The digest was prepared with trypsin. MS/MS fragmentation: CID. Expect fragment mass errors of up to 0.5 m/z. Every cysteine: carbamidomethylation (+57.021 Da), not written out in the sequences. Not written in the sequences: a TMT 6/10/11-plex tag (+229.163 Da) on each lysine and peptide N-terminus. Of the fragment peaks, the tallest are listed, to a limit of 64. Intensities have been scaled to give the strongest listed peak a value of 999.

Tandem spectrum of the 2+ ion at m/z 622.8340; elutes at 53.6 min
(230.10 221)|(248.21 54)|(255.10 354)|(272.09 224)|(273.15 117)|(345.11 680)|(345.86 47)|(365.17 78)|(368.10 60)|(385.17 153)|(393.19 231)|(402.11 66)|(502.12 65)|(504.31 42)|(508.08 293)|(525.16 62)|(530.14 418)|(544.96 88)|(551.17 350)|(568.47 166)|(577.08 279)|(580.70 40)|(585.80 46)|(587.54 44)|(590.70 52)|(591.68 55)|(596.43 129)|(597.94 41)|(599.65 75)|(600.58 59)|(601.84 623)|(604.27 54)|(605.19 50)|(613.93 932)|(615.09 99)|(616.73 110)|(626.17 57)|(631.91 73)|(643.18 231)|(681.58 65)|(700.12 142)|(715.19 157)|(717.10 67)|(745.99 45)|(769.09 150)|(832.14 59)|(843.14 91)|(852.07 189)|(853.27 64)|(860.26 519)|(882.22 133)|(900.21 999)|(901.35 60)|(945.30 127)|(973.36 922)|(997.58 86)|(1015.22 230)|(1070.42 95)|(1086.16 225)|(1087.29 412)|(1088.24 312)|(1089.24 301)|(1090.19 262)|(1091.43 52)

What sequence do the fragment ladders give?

The precursor, m/z 622.8340 with charge state 2+, has neutral mass 1243.653 Da.

y ladder, starting at 19.018 for water plus a proton, read from the C-terminus:
y2 272.09: +253.07 = a mass that would fit P + R
y3 385.17: +113.08 = L/I
y ion 715.19: +330.02 = a gap that this step does not resolve
y ion 900.21: +185.02 = a mass that would fit A + N, or G + Q
The gap from the last y ion to the whole peptide (MH+) is 344.45, which corresponds to D with the terminal +229.16

Series: b; read from: N-terminus; start: a proton (1.007):
b1 345.11: +344.10 = D with the terminal +229.16
b2 402.11: +57.00 = G
b3 530.14: +128.03 = Q
b4 643.18: +113.04 = L/I
b5 700.12: +56.94 = G
b6 860.26: +160.14 = C(+57.02)
b7 973.36: +113.10 = L/I
b8 1070.42: +97.06 = P
(MH+ - H2O) less the final b ion: 156.23 = R

The matched peptide is DGQIGCLPR, calculated mass 1243.655 Da. The steps do not tell L from I, so the letters chosen there are not shown by the ladders.

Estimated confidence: near certain, 99%
Identified fragments: 272.09: y2, 385.17: y3, 715.19: y6, 900.21: y8, 345.11: b1, 402.11: b2, 530.14: b3, 643.18: b4, 700.12: b5, 860.26: b6, 973.36: b7, 1070.42: b8, 368.10: y3-NH3, 626.17: b4-NH3, 502.12: a3, 613.93: precursor-H2O++, 901.35: y8 M+1